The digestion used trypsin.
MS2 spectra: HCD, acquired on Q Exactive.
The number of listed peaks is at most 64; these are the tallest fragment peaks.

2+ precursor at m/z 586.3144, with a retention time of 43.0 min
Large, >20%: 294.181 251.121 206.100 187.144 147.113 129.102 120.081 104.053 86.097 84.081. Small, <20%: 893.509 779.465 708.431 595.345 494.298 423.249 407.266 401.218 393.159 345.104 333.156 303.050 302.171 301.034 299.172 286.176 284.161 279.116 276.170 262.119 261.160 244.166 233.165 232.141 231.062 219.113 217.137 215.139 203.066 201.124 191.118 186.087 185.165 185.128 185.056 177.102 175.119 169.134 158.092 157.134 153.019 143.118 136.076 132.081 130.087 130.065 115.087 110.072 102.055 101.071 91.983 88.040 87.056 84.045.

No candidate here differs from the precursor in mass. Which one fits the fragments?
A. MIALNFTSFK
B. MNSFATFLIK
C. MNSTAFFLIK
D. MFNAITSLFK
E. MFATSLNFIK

Option D.

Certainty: high, 99%
Ions assigned:
imm. K-17: 84.081
imm. L/I: 86.097
imm. N: 87.056
imm. M: 104.053
imm. F: 120.081
y1-18: 129.102
y1-17: 130.087
y1: 147.113
int(AI-28): 157.134
int(NA-28): 158.092
int(AI): 185.128
int(NA): 186.087
int(IT-28): 187.144
int(SL): 201.124
int(IT): 215.139
int(LF-28): 233.165
a2: 251.121
int(LF): 261.160
int(FN): 262.119
y2-18: 276.170
b2: 279.116
int(ITS-18): 284.161
int(AIT): 286.176
y2: 294.181
int(NAI): 299.172
int(ITS): 302.171
int(FNA): 333.156
b3: 393.159
y3: 407.266
y4: 494.298
y5: 595.345
y6: 708.431
y7: 779.465
y8: 893.509